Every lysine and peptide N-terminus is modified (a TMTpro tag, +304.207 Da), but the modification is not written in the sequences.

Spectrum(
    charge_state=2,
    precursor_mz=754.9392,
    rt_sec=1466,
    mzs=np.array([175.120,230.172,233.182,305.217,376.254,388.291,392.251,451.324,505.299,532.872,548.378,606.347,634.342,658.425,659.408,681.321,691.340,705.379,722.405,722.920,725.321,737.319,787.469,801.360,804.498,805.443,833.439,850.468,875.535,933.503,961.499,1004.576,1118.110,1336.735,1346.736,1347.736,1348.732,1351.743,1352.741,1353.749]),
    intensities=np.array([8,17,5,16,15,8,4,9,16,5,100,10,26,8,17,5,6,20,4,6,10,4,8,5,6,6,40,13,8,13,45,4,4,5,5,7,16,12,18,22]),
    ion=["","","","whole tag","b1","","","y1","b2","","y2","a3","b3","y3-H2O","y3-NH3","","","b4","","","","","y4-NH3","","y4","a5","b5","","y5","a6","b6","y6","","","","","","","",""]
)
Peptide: AEEAQQPK
Confidence in the match: 99%
Other contenders: nothing close
Chemical formula: C53[13C]14H111N13[15N]4O21
Cleavages seen: 7 of 7
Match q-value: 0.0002
From protein: Guanine nucleotide exchange factor VAV3 (Vav3, Q9R0C8)
Residues whose order the peaks leave open: none

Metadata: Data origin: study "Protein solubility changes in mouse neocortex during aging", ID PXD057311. The sample was obtained from Mus musculus. Recorded for this sample: run type: fraction series; material: neocortex; fraction: basic pH fraction 42. Enzymatic digestion was performed using trypsin. The instrument was Orbitrap Exploris 480, and the fragmentation method was HCD.